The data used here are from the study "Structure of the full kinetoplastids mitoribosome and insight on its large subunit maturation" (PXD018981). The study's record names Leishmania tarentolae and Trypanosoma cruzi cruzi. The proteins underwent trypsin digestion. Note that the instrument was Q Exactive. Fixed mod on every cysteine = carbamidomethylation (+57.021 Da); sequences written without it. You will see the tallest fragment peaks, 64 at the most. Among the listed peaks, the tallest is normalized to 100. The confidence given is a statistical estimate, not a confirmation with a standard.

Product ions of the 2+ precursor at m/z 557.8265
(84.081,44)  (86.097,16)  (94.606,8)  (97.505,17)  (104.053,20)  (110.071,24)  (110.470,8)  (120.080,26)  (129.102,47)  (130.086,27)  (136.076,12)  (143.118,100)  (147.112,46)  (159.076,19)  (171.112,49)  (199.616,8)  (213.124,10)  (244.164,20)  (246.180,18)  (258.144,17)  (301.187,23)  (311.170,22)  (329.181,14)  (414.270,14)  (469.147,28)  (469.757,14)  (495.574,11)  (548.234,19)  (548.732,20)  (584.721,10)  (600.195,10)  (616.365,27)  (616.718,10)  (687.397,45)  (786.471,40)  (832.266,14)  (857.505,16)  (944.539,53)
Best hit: AVSAVATTLGPK, 99%
Mods: none
Precursor mass error: -0.8 ppm
Bond coverage: 9 of 11
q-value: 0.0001
Neutral mass: 1113.638 Da
Identified fragments:
147.112,y1
244.164,y2
301.187,y3
414.270,y4
616.365,y6
687.397,y7
786.471,y8
857.505,y9
944.539,y10
171.112,b2
258.144,b3
329.181,b4
129.102,y1-H2O
130.086,y1-NH3
311.170,b4-H2O
143.118,a2
159.076,internal-SA
84.081,Imm-K-NH3
86.097,Imm-L/I